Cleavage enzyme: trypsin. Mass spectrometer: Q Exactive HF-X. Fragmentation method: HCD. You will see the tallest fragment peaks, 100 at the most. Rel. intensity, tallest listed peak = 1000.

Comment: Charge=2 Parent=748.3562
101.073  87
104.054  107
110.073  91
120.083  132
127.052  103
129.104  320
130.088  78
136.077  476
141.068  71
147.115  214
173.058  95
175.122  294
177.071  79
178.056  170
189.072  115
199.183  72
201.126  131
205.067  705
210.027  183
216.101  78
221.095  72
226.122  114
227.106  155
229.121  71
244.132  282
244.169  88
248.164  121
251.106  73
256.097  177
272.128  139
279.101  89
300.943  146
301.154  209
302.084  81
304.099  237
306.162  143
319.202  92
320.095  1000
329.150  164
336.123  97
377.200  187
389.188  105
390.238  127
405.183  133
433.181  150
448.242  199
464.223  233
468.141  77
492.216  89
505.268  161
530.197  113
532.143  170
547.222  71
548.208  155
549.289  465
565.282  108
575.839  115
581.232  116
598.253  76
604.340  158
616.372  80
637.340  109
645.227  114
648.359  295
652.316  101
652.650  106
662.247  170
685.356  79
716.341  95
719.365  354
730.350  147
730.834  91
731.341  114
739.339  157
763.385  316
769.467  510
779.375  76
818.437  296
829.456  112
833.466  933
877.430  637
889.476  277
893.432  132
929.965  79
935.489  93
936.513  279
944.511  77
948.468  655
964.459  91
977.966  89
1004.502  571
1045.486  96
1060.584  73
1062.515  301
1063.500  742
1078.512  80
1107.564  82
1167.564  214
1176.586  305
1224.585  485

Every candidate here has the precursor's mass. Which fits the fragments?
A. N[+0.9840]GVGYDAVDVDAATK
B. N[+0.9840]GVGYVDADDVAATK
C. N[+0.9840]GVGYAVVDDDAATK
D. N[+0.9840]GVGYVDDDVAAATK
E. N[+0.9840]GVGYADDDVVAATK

N[+0.9840]GVGYDAVDVDAATK, candidate A. Per candidate, the matched b and y ions number 16 for A, 13 for B, 12 for C, 11 for D and 12 for E.

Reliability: secure, 98%
Interpreted peaks:
129.104,y1-H2O
130.088,y1-NH3
136.077,imm. Y
147.115,y1
173.058,b2
244.132,a3
248.164,y2
272.128,b3
301.154,a4
319.202,y3
329.150,b4
336.123,int GYD
390.238,y4
464.223,a5
492.216,b5
505.268,y5
604.340,y6
719.365,y7
818.437,y8
889.476,y9
1004.502,y10
1167.564,y11
1224.585,y12